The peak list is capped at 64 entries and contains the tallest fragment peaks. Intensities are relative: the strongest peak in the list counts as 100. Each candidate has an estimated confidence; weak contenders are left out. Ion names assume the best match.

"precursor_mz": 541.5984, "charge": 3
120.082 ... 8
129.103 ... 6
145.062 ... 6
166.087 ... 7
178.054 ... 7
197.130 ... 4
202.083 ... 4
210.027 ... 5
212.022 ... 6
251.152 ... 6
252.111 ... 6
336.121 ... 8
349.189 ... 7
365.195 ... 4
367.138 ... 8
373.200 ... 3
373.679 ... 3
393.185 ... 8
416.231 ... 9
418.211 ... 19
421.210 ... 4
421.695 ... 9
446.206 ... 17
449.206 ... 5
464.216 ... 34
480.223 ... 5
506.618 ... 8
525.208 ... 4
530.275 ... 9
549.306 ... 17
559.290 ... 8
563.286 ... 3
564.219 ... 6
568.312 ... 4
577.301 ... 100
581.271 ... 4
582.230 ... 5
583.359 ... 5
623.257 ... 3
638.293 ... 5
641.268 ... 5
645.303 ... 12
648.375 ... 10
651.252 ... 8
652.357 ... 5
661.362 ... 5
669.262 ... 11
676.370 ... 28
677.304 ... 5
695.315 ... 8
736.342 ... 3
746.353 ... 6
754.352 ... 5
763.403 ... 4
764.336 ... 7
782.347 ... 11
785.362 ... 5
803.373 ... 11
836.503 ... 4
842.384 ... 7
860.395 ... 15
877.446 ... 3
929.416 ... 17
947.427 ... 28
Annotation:
imm(F) 120.082
internal SG 145.062
y1 166.087
internal SGG 202.083
internal HL 251.152
internal NH 252.111
internal GYD 336.121
b3 349.189
internal NHL 365.195
internal DNH 367.138
b7-H2O++ 373.200
y6++ 373.679
y7-H2O++ 393.185
y3 416.231
y8-H2O++ 421.695
b4-H2O 446.206
internal GYDI 449.206
b4 464.216
internal DNHL 480.223
y4 530.275
a5 549.306
b5-H2O 559.290
b5 577.301
y5 645.303
a6 648.375
b6 676.370
y6 746.353
b7 763.403
y7-H2O 785.362
y7 803.373
y8-H2O 842.384
y8 860.395
b9 877.446
y9-H2O 929.416
y9 947.427
Putative IDs:
  KGYDIVSGGTDNHLF 99%
Molecular formula: C72H107N19O24
Theoretical neutral mass: 1621.7736 Da
Error: -0.2 ppm
Share of listed intensity explained: 71%
Bond coverage: 11 of 14
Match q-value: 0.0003
Organism: Kuenenia stuttgartiensis
Order taken from the database: K1-Y3, H13-L14

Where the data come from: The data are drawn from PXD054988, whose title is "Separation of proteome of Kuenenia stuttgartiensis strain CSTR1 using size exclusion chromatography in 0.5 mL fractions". The sample was taken from Candidatus Kuenenia stuttgartensis. Recorded for this sample: run type: fraction series; strain: CSTR1; material: cell extract; extract: size exclusion fraction F18 (0.5 mL); fraction: F18. Enzymatic digestion was performed using trypsin. The peptide ions were fragmented by HCD; the mass spectrometer was Orbitrap Fusion.